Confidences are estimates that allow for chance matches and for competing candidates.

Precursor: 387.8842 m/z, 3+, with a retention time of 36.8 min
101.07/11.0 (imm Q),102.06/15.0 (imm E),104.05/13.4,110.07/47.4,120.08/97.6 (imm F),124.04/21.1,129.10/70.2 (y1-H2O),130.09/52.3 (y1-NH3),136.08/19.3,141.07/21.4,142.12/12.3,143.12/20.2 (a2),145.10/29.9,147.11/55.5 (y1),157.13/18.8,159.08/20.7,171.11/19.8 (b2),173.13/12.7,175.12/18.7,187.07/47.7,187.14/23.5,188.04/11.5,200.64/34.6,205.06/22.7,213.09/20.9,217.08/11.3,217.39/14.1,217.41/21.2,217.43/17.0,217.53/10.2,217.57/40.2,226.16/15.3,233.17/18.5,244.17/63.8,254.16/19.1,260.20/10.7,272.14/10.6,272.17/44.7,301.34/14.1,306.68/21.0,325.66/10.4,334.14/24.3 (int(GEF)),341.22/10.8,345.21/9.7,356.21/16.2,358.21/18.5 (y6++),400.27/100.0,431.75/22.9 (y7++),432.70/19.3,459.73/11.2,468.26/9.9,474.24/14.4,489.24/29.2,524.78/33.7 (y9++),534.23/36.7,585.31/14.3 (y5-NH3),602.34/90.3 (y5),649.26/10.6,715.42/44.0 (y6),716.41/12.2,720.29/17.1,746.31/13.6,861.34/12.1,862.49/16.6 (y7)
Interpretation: IGEFLGNRQK - secure
Theoretical neutral mass: 1160.6302 Da; Cleavages seen: 6 of 9; Measured neutral mass: 1160.631 Da; Order taken from the database: G6-Q9

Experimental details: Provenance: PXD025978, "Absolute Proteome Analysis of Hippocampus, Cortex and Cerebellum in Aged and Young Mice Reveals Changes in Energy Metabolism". Sample species: Mus musculus. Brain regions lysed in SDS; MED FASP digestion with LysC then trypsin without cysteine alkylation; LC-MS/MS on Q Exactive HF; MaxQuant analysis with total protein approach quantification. Recorded for this sample: strain: C57BL/10J; extract: SDS lysate, MED FASP LysC and trypsin digest. Protease for the digest: trypsin. Instrument used: Q Exactive HF. Fragmentation used: HCD.